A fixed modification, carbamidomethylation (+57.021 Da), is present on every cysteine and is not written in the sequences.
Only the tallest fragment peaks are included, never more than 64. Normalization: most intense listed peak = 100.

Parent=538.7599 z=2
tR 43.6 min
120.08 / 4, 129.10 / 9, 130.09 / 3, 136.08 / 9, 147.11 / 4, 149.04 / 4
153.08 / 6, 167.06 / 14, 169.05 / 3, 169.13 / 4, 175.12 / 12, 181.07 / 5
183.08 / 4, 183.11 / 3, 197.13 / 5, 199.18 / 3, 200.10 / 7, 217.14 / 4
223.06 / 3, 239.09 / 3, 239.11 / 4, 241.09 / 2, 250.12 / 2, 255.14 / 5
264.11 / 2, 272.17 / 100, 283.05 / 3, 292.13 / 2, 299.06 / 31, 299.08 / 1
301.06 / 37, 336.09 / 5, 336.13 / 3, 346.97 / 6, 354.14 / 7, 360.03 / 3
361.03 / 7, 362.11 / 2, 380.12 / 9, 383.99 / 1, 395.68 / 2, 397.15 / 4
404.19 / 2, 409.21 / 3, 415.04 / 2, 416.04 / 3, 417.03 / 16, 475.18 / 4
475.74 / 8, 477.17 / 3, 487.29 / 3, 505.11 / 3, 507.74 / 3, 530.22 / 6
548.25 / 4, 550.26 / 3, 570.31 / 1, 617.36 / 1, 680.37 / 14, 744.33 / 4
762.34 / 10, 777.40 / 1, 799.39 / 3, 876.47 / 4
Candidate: (carb)-HTDPVPDPR [90%]
Precursor mass error: +0.5 ppm
Share of listed intensity explained: 34%
Bond coverage: 4 of 8
Protein match: Sarcoplasmic/endoplasmic reticulum calcium ATPase 2 (ATP2A2, P16615)
Residues: 190-198
Organism: Homo sapiens
Neutral mass: 1075.505 Da
Order not shown by the fragments: T2-D3, P4-D7
Fragment annotation:
153.08  a1
175.12  y1
181.07  b1
255.14  y2-17
264.11  b2-18
272.17  y2
397.15  b3
409.21  DPVP internal
680.37  y6

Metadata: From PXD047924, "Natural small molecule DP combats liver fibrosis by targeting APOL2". Source organism: Homo sapiens. Sample conditions: strain: LX-2; material: hepatic stellate cells (live-cell labeling); comparison: 10 µM DP-PT probe versus no-probe control. Digestion enzyme: trypsin. The instrument in this experiment was Q Exactive; ions were fragmented by HCD.